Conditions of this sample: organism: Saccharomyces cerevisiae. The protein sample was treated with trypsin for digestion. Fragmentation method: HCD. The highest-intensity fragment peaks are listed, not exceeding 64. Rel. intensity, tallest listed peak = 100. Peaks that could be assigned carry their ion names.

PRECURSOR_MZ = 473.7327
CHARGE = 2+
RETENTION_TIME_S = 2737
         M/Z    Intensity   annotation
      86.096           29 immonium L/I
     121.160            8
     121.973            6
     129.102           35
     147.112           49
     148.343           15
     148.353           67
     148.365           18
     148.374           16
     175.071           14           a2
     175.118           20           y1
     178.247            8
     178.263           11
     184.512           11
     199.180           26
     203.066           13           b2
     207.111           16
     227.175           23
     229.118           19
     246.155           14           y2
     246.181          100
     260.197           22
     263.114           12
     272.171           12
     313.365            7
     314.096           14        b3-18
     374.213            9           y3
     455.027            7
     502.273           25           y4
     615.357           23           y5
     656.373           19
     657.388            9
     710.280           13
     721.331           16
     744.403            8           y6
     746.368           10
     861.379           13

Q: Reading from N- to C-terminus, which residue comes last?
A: Residue: arginine (R).

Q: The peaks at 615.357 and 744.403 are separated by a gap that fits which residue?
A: Peak-to-peak difference 129.046; matches glutamate (E), residue mass 129.043.

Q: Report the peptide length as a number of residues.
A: Its length is 8 residues.

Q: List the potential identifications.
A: DSELQQAR
Match confidence: 0.99

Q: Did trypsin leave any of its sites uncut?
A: Missed sites: 0.

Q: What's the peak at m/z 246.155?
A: m/z 246.155 is y2: the last 2 residues (AR), charge 1+.

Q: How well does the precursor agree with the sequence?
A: The m/z should be 473.7331 in theory, so the error is -0.8 ppm.

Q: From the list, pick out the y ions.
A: y1, y2, y3, y4, y5 and y6.